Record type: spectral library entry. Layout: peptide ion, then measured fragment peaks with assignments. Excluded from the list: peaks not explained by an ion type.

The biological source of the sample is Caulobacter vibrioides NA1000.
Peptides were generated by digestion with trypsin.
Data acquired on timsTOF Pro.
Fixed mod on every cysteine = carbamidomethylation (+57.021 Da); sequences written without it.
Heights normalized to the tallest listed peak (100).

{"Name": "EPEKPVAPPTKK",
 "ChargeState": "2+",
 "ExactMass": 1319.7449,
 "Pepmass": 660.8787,
 "peakList": [[1320.748, 100, "parent"], [651.875, 71, "parent-H2O++"], [837.515, 63, "y8"], [570.358, 30, "y5"], [1174.647, 12, "b11"], [751.400, 12, "b7"], [641.403, 9, "y6"], [338.139, 8, "b3-H2O"], [473.311, 8, "y4"], [466.233, 7, "b4-H2O"], [596.355, 7, "y11++"], [484.246, 6, "b4"], [474.308, 6, "y9-H2O++"], [1028.553, 6, "b10-H2O"], [547.829, 5, "y10++"], [733.378, 5, "b7-H2O"], [553.344, 4, "y5-NH3"], [462.273, 4, "int(PVAPP)"], [819.507, 4, "y8-H2O"]]}
How sure: 99%